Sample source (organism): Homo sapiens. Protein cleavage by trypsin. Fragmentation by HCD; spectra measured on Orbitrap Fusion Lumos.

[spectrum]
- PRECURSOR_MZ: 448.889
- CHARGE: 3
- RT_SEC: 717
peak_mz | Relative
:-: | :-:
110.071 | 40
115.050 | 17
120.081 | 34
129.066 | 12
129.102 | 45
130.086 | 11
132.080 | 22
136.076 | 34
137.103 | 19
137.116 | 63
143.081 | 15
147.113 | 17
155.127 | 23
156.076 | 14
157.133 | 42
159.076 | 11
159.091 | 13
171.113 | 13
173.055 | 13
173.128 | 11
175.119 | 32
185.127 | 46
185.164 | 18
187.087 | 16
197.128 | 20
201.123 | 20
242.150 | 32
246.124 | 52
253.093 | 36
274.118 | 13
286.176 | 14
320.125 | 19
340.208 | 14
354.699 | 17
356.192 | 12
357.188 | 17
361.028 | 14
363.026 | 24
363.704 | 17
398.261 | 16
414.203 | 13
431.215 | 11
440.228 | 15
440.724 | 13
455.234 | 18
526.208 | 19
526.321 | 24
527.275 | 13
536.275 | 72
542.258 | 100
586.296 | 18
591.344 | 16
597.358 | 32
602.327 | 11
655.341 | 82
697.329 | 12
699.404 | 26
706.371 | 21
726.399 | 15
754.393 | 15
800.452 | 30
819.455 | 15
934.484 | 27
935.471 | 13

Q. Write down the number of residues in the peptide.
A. Residue count: 11.

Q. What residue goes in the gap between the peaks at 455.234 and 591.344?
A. The spacing of 136.110 matches lysine (K) with a heavy SILAC label, whose residue mass is 136.109.

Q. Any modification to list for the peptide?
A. Yes. To report: a heavy SILAC label on K7 and a heavy SILAC label on K11.

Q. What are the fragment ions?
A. 155.127 y1+ +K(+8.01); 340.208 y3+ +NA; 455.234 y4+ +D; 591.344 y5+ +K(+8.01); 706.371 y6+ +D; 819.455 y7+ +I; 934.484 y8+ +D; 536.275 y9++ +H; 274.118 b2+ +SW; 526.208 b4+ +HD; 137.116 y1-H2O+; 246.124 a2+; 110.071 imm H; 159.091 imm W

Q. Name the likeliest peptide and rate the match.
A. SWHDIDK(+8.01)DNAK(+8.01)
Chance of being right: 99%

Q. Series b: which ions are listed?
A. b2 and b4.

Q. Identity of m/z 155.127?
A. What appears at m/z 155.127 is y1+, namely the last residue (K), charge 1+.

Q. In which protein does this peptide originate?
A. Protein transport protein Sec23A (SEC23A, Q15436), residues 312 to 322.

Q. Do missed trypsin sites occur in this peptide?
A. Zero.